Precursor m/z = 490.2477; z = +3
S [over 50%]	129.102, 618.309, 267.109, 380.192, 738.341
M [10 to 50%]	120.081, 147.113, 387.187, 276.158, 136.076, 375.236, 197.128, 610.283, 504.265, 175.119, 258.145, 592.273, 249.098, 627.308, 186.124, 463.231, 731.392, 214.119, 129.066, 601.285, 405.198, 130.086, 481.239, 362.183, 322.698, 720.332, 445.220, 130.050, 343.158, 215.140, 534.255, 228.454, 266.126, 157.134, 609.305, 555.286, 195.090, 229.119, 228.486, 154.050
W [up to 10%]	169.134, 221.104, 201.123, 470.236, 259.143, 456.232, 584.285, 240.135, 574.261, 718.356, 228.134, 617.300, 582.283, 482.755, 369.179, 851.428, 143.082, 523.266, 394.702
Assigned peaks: 147.113 [y1] | 276.158 [y2] | 405.198 [y3] | 504.265 [y4] | 618.309 [y5] | 731.392 [y6] | 267.109 [b2] | 380.192 [b3] | 481.239 [b4] | 610.283 [b5] | 738.341 [b6] | 851.428 [b7] | 129.102 [y1-18] | 130.086 [y1-17] | 258.145 [y2-18] | 387.187 [y3-18] | 601.285 [y5-17] | 249.098 [b2-18] | 362.183 [b3-18] | 463.231 [b4-18] | 592.273 [b5-18] | 720.332 [b6-18] | 186.124 [internal-NV-28] | 197.128 [internal-LT-18] | 201.123 [internal-VE-28] | 214.119 [internal-NV] | 215.140 [internal-LT] | 228.134 [internal-IN] | 229.119 [internal-VE]
Rank 1: EHLTEQINVEEK
Confidence in the match: 99%
Calculated mass: 1467.7205 Da | Error: +0.5 ppm | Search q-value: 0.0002 | Protein: PHD finger protein 3 (PHF3, Q92576) | Residues: 1689-1700 | Organism: Homo sapiens | Precursor neutral mass: 1467.721 Da

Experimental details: organism=Homo sapiens. Sample conditions: strain: HEK-293T; material: nuclear extract; extract: mNeonGreen-Trap immunoprecipitation. The protease here was trypsin. Acquired on Orbitrap Exploris 480 with HCD.